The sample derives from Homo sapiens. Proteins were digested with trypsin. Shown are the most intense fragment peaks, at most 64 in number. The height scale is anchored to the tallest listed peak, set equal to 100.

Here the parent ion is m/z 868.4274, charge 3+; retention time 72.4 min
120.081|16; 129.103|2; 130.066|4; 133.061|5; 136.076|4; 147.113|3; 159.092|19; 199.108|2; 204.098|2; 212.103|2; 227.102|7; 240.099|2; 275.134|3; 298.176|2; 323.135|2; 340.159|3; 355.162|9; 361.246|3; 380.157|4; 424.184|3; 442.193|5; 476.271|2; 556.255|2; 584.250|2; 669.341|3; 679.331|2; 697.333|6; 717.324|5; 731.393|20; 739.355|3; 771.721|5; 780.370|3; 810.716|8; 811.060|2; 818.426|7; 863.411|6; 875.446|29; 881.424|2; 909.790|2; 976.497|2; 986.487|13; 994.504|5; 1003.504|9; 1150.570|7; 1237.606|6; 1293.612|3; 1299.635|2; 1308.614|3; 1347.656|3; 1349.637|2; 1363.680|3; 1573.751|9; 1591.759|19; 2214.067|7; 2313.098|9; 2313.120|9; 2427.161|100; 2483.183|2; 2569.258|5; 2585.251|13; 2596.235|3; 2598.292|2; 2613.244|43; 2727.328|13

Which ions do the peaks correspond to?
120.081 is imm F; 129.103 is y(1)-H2O; 136.076 is imm Y; 147.113 is y(1); 159.092 is imm W; 355.162 is internal PEQ; 361.246 is y(3); 380.157 is b(3)-H2O; 442.193 is internal PEQS; 476.271 is y(4); 556.255 is a(4); 584.250 is b(4); 669.341 is a(5); 697.333 is b(5); 717.324 is internal PEQSFQ; 731.393 is y(7); 780.370 is b(6)-H2O; 818.426 is y(8); 875.446 is y(9); 881.424 is b(7)-H2O; 986.487 is y(10)-NH3; 994.504 is b(8)-H2O; 1003.504 is y(10); 1150.570 is y(11); 1237.606 is y(12); 1347.656 is y(13)-H2O; 1349.637 is b(11)-NH3; 1573.751 is y(15)-H2O; 1591.759 is y(15)

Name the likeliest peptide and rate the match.
YSFWLTTIPEQSFQGSPSADTLK
ID confidence: firm

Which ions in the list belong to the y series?
y1, y3, y4, y7, y8, y9, y10, y11, y12 and y15.

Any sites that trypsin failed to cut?
None were missed.